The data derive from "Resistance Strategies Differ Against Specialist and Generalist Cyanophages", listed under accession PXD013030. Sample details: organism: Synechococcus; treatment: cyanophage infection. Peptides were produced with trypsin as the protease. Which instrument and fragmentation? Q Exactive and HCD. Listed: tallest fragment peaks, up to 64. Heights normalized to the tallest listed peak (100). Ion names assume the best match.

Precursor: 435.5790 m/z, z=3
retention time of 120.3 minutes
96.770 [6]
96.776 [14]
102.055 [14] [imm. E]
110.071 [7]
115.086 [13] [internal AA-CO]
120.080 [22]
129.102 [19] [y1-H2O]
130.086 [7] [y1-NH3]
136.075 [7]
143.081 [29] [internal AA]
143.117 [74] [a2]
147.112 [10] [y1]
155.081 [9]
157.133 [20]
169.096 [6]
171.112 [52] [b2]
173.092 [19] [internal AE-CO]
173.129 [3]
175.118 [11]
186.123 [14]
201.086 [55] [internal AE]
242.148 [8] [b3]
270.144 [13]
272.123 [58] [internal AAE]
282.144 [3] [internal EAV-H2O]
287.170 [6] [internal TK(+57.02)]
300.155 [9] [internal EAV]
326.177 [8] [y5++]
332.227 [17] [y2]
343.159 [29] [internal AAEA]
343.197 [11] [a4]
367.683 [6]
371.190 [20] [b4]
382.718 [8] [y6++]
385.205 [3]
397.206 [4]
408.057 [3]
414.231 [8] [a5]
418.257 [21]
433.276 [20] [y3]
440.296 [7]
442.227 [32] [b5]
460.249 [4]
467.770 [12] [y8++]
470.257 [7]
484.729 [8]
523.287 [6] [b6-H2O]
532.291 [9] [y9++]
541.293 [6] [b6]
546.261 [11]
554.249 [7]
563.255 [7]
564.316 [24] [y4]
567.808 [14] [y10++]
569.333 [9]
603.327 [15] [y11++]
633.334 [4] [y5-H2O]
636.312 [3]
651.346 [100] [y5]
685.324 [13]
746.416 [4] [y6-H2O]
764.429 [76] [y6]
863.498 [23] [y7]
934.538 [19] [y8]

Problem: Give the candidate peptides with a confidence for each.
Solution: VAAEAVLSMTK(+57.02)K
Confidence: 0.90

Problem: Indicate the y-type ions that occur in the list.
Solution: y1, y2, y3, y4, y5, y6, y7, y8, y9, y10 and y11.